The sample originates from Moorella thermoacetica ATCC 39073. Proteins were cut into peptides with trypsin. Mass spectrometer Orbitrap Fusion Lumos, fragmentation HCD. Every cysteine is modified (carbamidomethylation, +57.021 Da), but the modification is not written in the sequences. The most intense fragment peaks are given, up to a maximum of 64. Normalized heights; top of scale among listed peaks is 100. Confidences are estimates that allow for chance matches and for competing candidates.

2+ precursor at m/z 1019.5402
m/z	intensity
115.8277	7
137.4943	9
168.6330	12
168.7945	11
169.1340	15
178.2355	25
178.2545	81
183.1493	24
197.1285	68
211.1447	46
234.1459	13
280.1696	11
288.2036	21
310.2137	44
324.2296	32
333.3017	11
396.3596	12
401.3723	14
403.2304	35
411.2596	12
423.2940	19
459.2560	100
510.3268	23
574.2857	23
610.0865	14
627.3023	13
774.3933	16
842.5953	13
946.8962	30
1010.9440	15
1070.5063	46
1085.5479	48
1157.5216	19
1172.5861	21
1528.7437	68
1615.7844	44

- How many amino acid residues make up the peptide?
  20 residues in total.

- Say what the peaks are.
  y2 +SK = 234.1459; y4 +PQ = 459.2560; y5 +D = 574.2857; y7 +TV = 774.3933; y10 +PDV = 1085.5479; y11 +S = 1172.5861; y15 = 1528.7437; y16 +S = 1615.7844; b2 +VP = 197.1285; b3 +I = 310.2137; b4 +I = 423.2940; b5 +S = 510.3268; a2 = 169.1340; int(PI-CO) = 183.1493; int(PI) = 211.1447; int(PII) = 324.2296; int(PIIS) = 411.2596; int(PDVTVD) = 627.3023

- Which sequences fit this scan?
  VPIISPSATSPDVTVDPQSK - firm

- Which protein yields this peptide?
  Amino acid/amide ABC transporter substrate-binding protein, HAAT family (Moth_2502, Q2RFK5), residues 135 to 154; it is shared, with other genes numbering 2.

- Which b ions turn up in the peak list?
  b2, b3, b4 and b5.

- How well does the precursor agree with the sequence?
  +1.4 ppm, based on a calculated m/z of 1019.5388.

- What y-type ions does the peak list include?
  y2, y4, y5, y7, y10, y11, y15 and y16.